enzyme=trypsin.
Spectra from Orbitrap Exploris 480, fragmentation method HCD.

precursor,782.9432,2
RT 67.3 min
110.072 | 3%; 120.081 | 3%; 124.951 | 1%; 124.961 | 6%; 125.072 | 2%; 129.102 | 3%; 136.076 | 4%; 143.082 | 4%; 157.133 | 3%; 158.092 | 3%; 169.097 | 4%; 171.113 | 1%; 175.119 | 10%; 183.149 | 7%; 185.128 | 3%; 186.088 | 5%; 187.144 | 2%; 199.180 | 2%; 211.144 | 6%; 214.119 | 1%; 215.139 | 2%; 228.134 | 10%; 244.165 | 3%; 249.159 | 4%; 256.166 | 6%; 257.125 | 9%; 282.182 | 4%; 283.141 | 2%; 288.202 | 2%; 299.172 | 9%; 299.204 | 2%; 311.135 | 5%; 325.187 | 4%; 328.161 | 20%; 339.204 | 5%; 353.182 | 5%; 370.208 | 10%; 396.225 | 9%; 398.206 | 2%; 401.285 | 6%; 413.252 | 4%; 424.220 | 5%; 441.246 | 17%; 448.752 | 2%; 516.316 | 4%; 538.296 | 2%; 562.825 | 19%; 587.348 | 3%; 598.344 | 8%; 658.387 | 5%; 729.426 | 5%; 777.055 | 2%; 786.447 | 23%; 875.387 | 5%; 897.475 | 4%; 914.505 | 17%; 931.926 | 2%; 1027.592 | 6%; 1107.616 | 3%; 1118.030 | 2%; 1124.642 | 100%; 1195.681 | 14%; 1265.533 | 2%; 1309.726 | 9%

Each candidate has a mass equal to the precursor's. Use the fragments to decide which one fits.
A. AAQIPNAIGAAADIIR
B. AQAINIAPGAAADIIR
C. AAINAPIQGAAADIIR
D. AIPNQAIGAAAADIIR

Answer: C
Matched ions (b and y): 9 for A, 8 for B, 20 for C and 10 for D.

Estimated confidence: very high, 99%
Assignments: 125.072: b2-H2O | 143.082: b2 | 157.133: AI-CO internal | 158.092: y1-NH3 | 169.097: AP internal | 175.119: y1 | 183.149: PI-CO internal | 185.128: AI internal | 186.088: NA internal | 211.144: PI internal | 214.119: AAA internal | 228.134: IN internal | 256.166: b3 | 257.125: QGA internal | 282.182: API internal | 283.141: NAP internal | 288.202: y2 | 299.172: AIN internal | 328.161: QGAA internal | 339.204: PIQ internal | 353.182: b4-NH3 | 370.208: b4 | 396.225: INAP internal | 401.285: y3 | 413.252: a5 | 424.220: b5-NH3 | 441.246: b5 | 448.752: y9-H2O 2+ | 516.316: y4 | 538.296: b6 | 562.825: y11 2+ | 587.348: y5 | 598.344: y12 2+ | 658.387: y6 | 729.426: y7 | 786.447: y8 | 897.475: y9-NH3 | 914.505: y9 | 1027.592: y10 | 1107.616: y11-NH3 | 1124.642: y11 | 1195.681: y12 | 1309.726: y13